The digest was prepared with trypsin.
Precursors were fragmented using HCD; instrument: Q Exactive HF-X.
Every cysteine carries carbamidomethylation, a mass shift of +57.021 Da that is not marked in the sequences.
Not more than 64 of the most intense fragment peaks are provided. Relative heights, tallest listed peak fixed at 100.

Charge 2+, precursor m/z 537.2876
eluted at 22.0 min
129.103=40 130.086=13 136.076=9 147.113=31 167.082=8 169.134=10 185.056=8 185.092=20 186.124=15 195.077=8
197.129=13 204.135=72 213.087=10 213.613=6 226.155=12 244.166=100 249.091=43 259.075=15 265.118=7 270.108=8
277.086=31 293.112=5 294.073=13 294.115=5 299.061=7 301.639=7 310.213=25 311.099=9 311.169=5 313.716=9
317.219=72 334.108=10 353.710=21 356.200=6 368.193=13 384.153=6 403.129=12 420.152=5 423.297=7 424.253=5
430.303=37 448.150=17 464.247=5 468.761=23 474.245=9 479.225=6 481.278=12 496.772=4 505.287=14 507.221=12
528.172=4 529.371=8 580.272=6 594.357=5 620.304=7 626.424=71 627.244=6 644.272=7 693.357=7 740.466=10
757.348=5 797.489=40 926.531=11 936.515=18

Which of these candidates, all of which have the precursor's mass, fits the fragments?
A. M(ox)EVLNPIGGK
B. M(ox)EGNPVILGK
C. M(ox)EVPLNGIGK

B
b and y ions with a match: 5 for A, 14 for B and 7 for C.

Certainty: 0.99
Explained peaks:
| m/z | ion |
|---|---|
| 147.113 | y_1 +K |
| 204.135 | y_2 +G |
| 317.219 | y_3 +L |
| 430.303 | y_4 +I |
| 529.371 | y_5 +V |
| 626.424 | y_6 +P |
| 313.716 | y_6(2+) |
| 740.466 | y_7 +N |
| 797.489 | y_8 +G |
| 926.531 | y_9 +E |
| 277.086 | b_2 +M(ox)E |
| 334.108 | b_3 +G |
| 448.150 | b_4 +N |
| 644.272 | b_6 +PV |
| 129.103 | y_1-H2O |
| 130.086 | y_1-NH3 |
| 186.124 | y_2-H2O |
| 213.087 | b_2-CH4SO |
| 259.075 | b_2-H2O |
| 270.108 | b_3-CH4SO |
| 384.153 | b_4-CH4SO |
| 528.172 | b_5-NH3 |
| 580.272 | b_6-CH4SO |
| 627.244 | b_6-NH3 |
| 693.357 | b_7-CH4SO |
| 249.091 | a_2 |
| 420.152 | a_4 |
| 505.287 | parent-CH4SO(2+) |
| 169.134 | int(PV-CO) |
| 197.129 | int(PV) |
| 310.213 | int(PVI) |
| 311.169 | int(NPV) |
| 368.193 | int(GNPV) |
| 423.297 | int(PVIL) |
| 424.253 | int(NPVI) |